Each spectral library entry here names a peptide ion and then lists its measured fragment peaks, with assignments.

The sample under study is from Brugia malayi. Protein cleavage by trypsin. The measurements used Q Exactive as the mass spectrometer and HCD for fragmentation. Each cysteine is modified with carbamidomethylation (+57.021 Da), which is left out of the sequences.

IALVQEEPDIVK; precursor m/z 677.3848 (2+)
101.071	11	imm Q
102.055	5	imm E
110.071	25	?
120.076	3	?
120.080	23	?
122.737	3	?
129.102	14	y1-H2O
130.065	26	?
130.086	4	y1-NH3
136.075	27	?
147.112	14	y1
157.133	37	a2
166.086	4	?
170.059	4	?
170.968	3	?
185.091	4	internal PD-CO
185.128	100	b2
185.164	24	internal LV-CO
201.123	6	internal DI-CO
209.091	3	?
213.086	54	internal PD
213.159	5	internal LV
228.133	12	internal VQ
229.116	5	internal DI
240.097	3	internal QE-H2O
241.081	13	internal EE-H2O
243.133	3	?
246.180	11	y2
253.190	6	?
258.107	5	internal QE
259.091	3	internal EE
284.195	5	internal ALV
298.174	3	?
298.211	51	b3
326.169	28	internal PDI
341.218	5	internal LVQ
357.175	4	internal VQE
359.264	4	y3
369.285	6	a4
370.124	3	?
387.149	3	internal QEE
397.242	5	?
397.280	11	b4
409.205	3	?
437.202	5	?
448.475	4	?
466.466	3	?
470.241	3	y8-H2O++
479.244	4	y8++
528.780	4	y9++
571.344	26	y5
576.224	3	?
582.206	4	?
585.320	5	y10++
682.373	3	y6-H2O
700.388	9	y6
742.789	3	?
829.427	26	y7
939.478	5	y8-H2O
940.457	13	y8-NH3
957.486	33	y8
1056.553	21	y9
1169.641	4	y10
1339.729	3	?
ID confidence: 0.99

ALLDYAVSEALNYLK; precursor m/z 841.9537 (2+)
102.055	10	imm E
110.071	30	?
120.080	63	?
129.101	34	y1-H2O
130.064	10	?
130.085	24	y1-NH3
136.075	97	imm Y
141.101	10	?
143.117	26	internal AV-CO
147.112	34	y1
157.132	100	a2
159.090	17	?
167.092	9	?
169.132	11	?
171.111	17	internal AV
183.112	17	?
183.148	11	?
185.127	85	b2
199.179	60	internal LL-CO
200.138	9	internal LN-CO
201.122	14	internal LD-CO
207.112	14	internal YA-CO
215.138	10	?
217.080	28	internal SE
227.174	39	internal LL
228.132	32	internal LN
229.116	19	internal LD
230.075	20	?
235.106	26	internal YA
250.117	16	internal NY-CO
251.101	33	internal DY-CO
253.189	11	?
260.195	17	y2
270.106	9	internal SEA-H2O
275.173	16	?
278.111	10	internal NY
279.096	30	internal DY
288.117	30	internal SEA
298.137	12	?
298.210	16	b3
299.169	10	internal ALN
342.200	11	internal LLD
350.132	34	internal DYA
391.195	11	internal LNY
392.178	10	internal LDY
413.236	22	b4
421.168	10	?
423.257	17	y3
463.214	13	internal LDYA
534.252	11	?
537.299	22	y4
647.334	13	b6
650.381	15	y5
721.418	20	y6
746.401	10	b7
850.458	11	y7
893.475	10	?
937.492	65	y8
1036.562	46	y9
1064.047	11	?
1107.595	41	y10
1149.101	31	?
1270.658	15	y11
1385.683	15	y12
ID confidence: 0.99

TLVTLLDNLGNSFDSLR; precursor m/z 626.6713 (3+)
101.071	10	?
110.071	12	?
120.081	48	imm F
129.102	6	?
130.065	5	?
136.075	17	?
142.122	6	?
143.118	12	?
147.112	5	?
155.117	5	?
158.092	6	y1-NH3
159.091	5	?
173.128	12	internal VT-CO
175.118	27	y1
183.112	13	internal VT-H2O
187.107	4	?
187.143	100	a2
197.128	5	b2-H2O
199.179	3	?
200.138	5	internal NL-CO
201.123	12	internal VT
202.081	4	internal NS
207.112	10	internal SF-CO
215.138	46	b2
228.134	4	internal NL
230.077	7	internal DN
233.164	14	?
235.107	5	internal SF
243.130	3	?
253.063	3	?
261.159	4	?
270.143	4	?
288.202	3	y2
296.195	10	b3-H2O
298.175	3	?
314.206	7	b3
342.199	4	internal LLD
343.160	7	internal LDN
375.234	27	y3
397.243	6	b4-H2O
411.258	4	?
411.456	3	?
415.253	6	b4
419.704	4	y7++
429.269	3	?
456.244	3	internal LLDN
490.261	17	y4
510.326	4	b5-H2O
528.338	4	b5
637.327	11	y5
724.361	19	y6
735.416	5	?
744.689	3	?
821.379	6	y7-NH3
838.398	13	y7
870.490	6	b8
878.400	8	y8-NH3
895.423	39	y8
921.520	3	?
965.357	3	?
992.553	7	?
1203.998	3	?
1221.554	4	?
1908.542	4	?
ID confidence: 0.99

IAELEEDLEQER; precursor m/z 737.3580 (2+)
102.055	24	imm E
115.087	3	?
116.070	3	?
129.066	7	?
157.133	65	a2
158.092	15	y1-NH3
173.092	10	internal AE-CO
175.118	38	y1
185.128	100	b2
197.127	22	?
201.086	33	internal AE
201.123	3	?
212.102	3	?
213.086	3	?
215.138	31	internal EL-CO
225.123	9	internal EL-H2O
227.065	3	internal ED-H2O
240.097	4	?
241.081	14	internal EE-H2O
243.133	28	internal EL
245.076	4	internal ED
259.091	4	internal EE
269.123	3	?
269.149	3	?
286.176	4	a3
287.133	3	y2-NH3
304.161	18	y2
314.170	62	b3
317.984	3	?
338.097	2	?
356.108	9	internal EED-H2O
356.217	2	?
372.175	8	internal ELE
374.118	4	internal EED
397.181	3	?
399.257	3	a4
415.192	4	y3-NH3
427.254	13	b4
432.218	28	y3
443.212	10	internal AELE
469.190	3	?
487.202	4	internal LEED
527.209	2	?
543.247	3	y4-H2O
544.232	3	y4-NH3
556.295	7	b5
561.262	29	y4
598.232	4	?
645.292	3	y10++
673.681	2	?
674.344	45	y5
728.348	9	p-H2O++
772.336	2	?
789.371	43	y6
800.358	3	b7
900.401	7	y7-H2O
918.413	54	y7
1029.440	10	y8-H2O
1047.456	71	y8
1160.430	3	?
1160.540	43	y9
1271.573	7	y10-H2O
1289.586	21	y10
1360.624	12	y11
ID confidence: 0.99

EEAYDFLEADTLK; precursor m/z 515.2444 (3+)
102.055	23	a1
103.054	9	?
110.071	4	?
119.049	7	?
120.081	100	imm F
129.066	5	?
129.102	21	y1-H2O
130.050	6	?
130.086	21	y1-NH3
136.075	94	imm Y
141.066	4	?
147.113	25	y1
155.081	13	?
171.076	4	?
173.092	7	internal EA-CO
183.076	11	internal EA-H2O
187.071	7	internal AD
187.144	13	internal TL-CO
189.087	6	internal DT-CO
195.076	8	?
197.128	5	internal TL-H2O
199.071	14	internal DT-H2O
199.180	5	?
201.086	5	internal EA
207.112	20	internal AY-CO
213.086	7	?
215.138	13	internal TL
217.081	11	internal DT
231.097	9	a2
233.092	4	?
233.165	5	?
235.107	25	internal AY
241.081	16	b2-H2O
243.134	6	internal LE
249.123	5	?
259.092	11	b2
260.196	13	y2
263.102	7	internal DF
270.107	11	internal ADT-H2O
277.118	5	?
279.097	15	internal YD
284.123	5	?
288.119	10	internal ADT
298.103	8	internal EAD-H2O
312.118	13	b3-H2O
316.113	4	internal EAD
330.129	6	b3
333.144	4	?
350.134	17	internal AYD
361.138	4	?
361.243	13	y3
381.140	8	?
399.150	13	?
417.160	4	internal EADT
475.180	6	b4-H2O
476.270	9	y4
547.307	27	y5
590.208	12	b5-H2O
592.224	5	?
608.220	5	b5
658.338	11	y6-H2O
676.349	65	y6
755.287	10	b6
789.434	10	y7
ID confidence: 0.99

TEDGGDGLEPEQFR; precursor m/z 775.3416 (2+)
101.071	13	imm Q
102.055	20	imm E
110.071	7	?
116.071	5	?
120.081	17	imm F
127.087	6	?
129.066	9	?
129.102	7	?
130.050	6	?
131.118	5	?
136.076	14	?
140.070	26	?
141.066	5	?
141.102	8	?
143.118	7	?
155.081	6	?
158.092	11	y1-NH3
159.076	6	?
167.082	6	?
168.065	12	?
169.097	15	?
169.133	6	?
173.056	12	internal DG
175.119	21	y1
185.092	10	?
195.076	11	?
199.071	6	?
199.108	11	internal EP-CO
203.102	45	a2
213.087	12	b2-H2O
227.066	6	?
227.102	14	internal EP
230.077	9	internal DGG
231.097	22	b2
240.098	11	?
240.134	15	?
241.081	8	?
258.144	6	?
279.133	17	?
295.103	6	?
322.187	10	y2
342.129	22	?
345.103	6	internal DGGD
346.125	8	b3
355.161	16	internal PEQ
369.139	5	?
413.166	12	?
450.245	14	y3
472.276	10	?
659.313	6	y5-NH3
676.340	100	y5
727.290	5	b8-H2O
766.335	5	p-H2O++
787.373	6	y6-H2O
805.382	36	y6
856.328	6	b9-H2O
874.341	9	b9
879.494	10	?
918.467	8	y7
975.488	27	y8
1090.517	8	y9
1118.621	10	?
1204.556	10	y11
1319.584	13	y12
ID confidence: 0.99